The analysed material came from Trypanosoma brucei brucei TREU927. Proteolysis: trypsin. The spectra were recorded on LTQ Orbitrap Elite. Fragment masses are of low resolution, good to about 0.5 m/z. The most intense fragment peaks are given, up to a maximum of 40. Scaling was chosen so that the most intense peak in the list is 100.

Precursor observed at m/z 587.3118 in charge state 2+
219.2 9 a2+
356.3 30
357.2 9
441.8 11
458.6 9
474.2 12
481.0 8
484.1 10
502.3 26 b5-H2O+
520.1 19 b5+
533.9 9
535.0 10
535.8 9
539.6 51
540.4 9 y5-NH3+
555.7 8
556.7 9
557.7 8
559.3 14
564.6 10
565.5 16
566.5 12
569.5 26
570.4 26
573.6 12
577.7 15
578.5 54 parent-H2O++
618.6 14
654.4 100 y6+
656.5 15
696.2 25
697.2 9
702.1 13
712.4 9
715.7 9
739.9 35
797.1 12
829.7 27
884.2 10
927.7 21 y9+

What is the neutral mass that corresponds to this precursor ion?
The expression (m/z − 1.00728) × 2 evaluates to 1172.609 Da.

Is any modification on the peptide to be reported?
The answer is no.

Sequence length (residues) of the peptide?
11 amino acid residues.

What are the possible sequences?
DMSSVPVTLPK - 0.99